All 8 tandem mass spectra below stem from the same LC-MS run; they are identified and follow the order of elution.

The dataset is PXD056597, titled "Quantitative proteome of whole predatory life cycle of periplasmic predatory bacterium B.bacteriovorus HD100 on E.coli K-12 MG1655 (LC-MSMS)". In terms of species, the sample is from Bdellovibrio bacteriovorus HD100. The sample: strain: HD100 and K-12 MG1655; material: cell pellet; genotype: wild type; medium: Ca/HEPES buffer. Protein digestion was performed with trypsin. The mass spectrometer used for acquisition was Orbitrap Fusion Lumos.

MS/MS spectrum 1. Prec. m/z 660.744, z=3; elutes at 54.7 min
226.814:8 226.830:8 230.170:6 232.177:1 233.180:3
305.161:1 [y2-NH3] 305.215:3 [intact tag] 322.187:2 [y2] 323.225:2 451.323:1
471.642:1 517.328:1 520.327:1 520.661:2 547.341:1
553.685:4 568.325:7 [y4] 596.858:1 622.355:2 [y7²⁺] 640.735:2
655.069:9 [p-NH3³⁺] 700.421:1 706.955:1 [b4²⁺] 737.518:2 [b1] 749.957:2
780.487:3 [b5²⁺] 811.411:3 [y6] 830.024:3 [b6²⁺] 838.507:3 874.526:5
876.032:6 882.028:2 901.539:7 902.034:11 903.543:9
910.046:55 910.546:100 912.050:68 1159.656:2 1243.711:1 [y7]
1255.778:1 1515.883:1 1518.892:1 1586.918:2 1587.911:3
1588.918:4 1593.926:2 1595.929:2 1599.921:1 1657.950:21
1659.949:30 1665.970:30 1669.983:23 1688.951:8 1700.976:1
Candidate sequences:
1) (tmtpro)-K(tmtpro)K(tmtpro)NEFVFR (confidence 0.90)
Formula: C74[13C]21H153N17[15N]6O21
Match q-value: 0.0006
Protein's organism: Bdellovibrio bacteriovorus

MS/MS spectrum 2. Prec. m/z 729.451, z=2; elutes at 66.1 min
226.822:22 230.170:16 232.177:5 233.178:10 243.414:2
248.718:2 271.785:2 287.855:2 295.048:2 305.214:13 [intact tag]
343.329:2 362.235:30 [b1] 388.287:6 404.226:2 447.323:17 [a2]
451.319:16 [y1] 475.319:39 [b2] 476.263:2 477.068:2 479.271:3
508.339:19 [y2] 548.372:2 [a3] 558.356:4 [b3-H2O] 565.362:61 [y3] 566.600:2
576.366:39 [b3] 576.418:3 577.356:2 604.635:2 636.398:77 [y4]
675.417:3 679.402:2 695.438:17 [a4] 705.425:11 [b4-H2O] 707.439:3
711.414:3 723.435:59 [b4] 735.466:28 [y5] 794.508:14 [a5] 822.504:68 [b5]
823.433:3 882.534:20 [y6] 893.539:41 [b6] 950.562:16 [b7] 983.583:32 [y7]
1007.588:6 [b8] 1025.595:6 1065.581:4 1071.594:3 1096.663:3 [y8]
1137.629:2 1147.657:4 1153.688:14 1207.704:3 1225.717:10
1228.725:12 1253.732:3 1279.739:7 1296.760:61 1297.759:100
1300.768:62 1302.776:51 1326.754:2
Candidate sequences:
1) (tmtpro)-GITFVAGGK(tmtpro) (confidence 0.99)
Formula: C55[13C]14H114N12[15N]4O17
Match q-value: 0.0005
Protein's organism: Bdellovibrio bacteriovorus

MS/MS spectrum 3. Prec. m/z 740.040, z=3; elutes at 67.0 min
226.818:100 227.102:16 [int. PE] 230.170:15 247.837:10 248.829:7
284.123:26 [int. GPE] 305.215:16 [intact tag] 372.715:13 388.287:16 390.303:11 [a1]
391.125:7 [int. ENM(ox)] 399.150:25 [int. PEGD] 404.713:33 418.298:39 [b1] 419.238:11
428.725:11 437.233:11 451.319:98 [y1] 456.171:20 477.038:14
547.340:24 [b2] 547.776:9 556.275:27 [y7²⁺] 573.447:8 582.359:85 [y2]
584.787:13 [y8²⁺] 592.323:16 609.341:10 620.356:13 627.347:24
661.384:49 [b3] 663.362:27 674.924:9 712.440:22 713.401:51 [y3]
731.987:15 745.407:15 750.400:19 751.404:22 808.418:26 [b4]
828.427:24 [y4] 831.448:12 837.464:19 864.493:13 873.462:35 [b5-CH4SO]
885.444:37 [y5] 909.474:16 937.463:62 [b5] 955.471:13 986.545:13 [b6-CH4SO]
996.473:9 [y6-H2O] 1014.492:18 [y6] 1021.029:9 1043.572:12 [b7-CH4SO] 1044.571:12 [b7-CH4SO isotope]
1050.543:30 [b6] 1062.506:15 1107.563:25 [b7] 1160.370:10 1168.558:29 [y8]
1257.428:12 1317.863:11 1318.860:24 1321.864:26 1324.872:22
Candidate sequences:
1) (tmtpro)-LENM(ox)EIGPEGDMMK(tmtpro) (confidence 0.99)
Formula: C81[13C]14H158N18[15N]4O31S3
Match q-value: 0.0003
Protein's organism: Bdellovibrio bacteriovorus

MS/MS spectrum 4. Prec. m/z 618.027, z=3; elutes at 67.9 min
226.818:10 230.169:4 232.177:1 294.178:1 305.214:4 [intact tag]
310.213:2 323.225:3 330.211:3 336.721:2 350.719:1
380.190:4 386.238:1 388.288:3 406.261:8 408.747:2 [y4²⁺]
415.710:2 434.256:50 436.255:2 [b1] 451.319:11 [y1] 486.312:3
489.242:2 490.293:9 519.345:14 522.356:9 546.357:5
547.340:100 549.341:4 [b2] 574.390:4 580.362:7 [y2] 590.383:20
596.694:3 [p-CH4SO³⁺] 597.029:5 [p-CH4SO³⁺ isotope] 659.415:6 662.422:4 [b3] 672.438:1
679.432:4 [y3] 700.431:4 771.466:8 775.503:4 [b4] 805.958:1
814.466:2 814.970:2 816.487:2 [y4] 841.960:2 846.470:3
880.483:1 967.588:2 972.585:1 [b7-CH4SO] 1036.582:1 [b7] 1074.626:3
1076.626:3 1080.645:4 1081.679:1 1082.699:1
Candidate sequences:
1) (tmtpro)-MILLM(ox)GGHVEK(tmtpro) (confidence 0.90)
Formula: C70[13C]14H144N16[15N]4O21S2
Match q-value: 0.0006
Protein's organism: Bdellovibrio bacteriovorus
Likely co-fragmented peptide: (tmtpro)-ANPIAPVIIHAK(tmtpro), 3+, precursor 618.06. Ions: 490.293 (b2), 522.356 (y2), 659.415 (y3), 700.431 (b4), 771.466 (b5), 967.588 (b7)

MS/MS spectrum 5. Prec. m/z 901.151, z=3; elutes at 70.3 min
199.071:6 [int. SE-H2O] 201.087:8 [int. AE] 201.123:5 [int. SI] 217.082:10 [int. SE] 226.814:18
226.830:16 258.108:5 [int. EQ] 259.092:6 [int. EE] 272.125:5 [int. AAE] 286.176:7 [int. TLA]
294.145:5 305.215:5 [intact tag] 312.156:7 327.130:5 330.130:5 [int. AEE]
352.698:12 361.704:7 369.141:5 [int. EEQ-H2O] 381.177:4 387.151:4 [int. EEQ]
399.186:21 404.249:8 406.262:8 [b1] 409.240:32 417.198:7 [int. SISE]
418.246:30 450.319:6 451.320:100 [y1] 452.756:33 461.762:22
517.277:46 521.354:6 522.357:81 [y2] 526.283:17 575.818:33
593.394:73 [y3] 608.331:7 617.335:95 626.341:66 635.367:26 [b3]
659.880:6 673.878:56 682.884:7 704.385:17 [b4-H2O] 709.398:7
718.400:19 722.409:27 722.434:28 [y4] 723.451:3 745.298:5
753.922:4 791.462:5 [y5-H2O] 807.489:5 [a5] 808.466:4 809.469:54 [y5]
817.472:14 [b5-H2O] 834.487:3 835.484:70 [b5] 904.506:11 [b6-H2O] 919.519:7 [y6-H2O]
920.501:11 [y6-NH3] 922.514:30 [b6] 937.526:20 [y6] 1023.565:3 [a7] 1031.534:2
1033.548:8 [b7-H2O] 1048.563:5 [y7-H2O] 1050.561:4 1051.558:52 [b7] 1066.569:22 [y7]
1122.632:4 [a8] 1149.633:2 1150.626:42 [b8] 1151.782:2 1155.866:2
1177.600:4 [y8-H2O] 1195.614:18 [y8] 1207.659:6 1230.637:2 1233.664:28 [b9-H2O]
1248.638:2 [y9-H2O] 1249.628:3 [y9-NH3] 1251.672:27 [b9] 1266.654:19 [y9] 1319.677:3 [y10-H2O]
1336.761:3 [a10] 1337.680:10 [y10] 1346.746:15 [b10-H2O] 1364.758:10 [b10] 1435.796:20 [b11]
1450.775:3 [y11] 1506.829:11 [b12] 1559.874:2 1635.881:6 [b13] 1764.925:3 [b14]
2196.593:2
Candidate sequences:
1) (tmtpro)-TTQSISEVTLAAEEQSEAAK(tmtpro) (confidence 0.99)
Formula: C102[13C]14H195N25[15N]4O43
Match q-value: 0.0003
Protein's organism: Bdellovibrio bacteriovorus

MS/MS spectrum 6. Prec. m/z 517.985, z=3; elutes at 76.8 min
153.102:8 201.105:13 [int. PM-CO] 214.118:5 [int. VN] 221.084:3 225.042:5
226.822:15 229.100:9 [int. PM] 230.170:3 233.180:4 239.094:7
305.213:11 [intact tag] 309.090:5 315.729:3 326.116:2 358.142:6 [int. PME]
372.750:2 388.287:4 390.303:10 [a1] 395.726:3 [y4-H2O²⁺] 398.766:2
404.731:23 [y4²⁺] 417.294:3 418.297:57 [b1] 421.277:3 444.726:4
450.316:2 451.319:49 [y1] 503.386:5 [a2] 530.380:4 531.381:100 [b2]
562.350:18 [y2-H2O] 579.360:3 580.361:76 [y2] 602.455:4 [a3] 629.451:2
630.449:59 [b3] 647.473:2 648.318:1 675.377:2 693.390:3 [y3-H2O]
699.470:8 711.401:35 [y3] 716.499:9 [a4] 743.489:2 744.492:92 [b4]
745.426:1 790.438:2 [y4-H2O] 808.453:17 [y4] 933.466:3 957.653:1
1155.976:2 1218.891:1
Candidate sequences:
1) (tmtpro)-LLVNPMEK(tmtpro) (confidence 0.99)
Formula: C58[13C]14H124N12[15N]4O18S
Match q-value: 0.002
Protein's organism: Bdellovibrio bacteriovorus

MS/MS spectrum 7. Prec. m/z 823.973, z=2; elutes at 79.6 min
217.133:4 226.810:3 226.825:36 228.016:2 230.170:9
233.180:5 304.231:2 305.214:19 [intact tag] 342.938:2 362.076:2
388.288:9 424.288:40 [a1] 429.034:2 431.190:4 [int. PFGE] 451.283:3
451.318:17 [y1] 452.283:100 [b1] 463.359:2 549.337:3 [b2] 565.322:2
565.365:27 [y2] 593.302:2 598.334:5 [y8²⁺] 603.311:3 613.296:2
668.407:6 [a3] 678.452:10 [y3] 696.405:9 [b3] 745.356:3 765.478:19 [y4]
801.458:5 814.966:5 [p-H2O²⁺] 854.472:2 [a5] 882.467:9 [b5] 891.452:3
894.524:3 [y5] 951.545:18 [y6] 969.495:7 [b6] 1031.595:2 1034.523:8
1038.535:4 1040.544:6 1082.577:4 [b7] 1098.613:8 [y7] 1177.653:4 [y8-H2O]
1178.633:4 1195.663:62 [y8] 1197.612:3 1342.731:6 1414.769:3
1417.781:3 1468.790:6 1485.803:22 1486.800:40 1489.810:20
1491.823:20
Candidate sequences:
1) (tmtpro)-FPFGESLNK(tmtpro) (confidence 0.99)
Formula: C65[13C]14H121N13[15N]4O20
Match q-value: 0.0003
Protein's organism: Bdellovibrio bacteriovorus

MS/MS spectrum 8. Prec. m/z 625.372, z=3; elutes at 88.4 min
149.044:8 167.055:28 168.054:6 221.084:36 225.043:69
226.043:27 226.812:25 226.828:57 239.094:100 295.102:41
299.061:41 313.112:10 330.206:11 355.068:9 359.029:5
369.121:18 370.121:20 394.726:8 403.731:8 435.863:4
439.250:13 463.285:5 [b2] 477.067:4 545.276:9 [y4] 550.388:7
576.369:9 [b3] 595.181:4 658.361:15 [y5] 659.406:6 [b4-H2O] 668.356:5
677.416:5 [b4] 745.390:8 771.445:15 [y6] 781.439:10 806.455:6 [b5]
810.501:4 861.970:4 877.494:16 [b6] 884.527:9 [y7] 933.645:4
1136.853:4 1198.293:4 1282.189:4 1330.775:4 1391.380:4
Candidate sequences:
1) (tmtpro)-ASITEALLLLQNQR (confidence 0.90)
Formula: C76[13C]7H145N21[15N]2O25
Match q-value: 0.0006
Protein's organism: Bdellovibrio bacteriovorus